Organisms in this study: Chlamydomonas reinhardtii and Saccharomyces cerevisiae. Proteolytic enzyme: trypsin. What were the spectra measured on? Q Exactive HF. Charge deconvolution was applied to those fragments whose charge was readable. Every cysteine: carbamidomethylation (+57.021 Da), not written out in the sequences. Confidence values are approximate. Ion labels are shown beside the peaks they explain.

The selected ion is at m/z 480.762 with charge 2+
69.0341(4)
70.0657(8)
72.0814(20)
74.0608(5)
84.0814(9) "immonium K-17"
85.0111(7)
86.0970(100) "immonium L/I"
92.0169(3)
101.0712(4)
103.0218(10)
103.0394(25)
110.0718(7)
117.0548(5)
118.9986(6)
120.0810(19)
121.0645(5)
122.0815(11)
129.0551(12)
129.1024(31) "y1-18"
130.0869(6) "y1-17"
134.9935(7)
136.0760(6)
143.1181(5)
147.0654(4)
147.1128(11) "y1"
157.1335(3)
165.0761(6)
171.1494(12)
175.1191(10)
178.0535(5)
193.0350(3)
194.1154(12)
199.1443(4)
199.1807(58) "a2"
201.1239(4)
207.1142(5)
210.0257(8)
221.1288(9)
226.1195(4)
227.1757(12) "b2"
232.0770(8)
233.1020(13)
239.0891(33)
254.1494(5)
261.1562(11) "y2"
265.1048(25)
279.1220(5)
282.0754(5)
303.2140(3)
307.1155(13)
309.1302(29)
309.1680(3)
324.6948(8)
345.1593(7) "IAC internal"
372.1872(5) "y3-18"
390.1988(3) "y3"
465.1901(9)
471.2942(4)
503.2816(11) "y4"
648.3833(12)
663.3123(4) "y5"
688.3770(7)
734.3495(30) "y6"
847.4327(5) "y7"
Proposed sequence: IIACLENK (confidence 99%)
Mods: only the fixed ones; Chemical formula: C41H73N11O13S; Monoisotopic mass: 959.5110 Da; Explained intensity: 41%; Protein: rRNA biogenesis protein RRP5 (RRP5, Q05022); Residues: 392-399; Measured neutral mass: 959.509 Da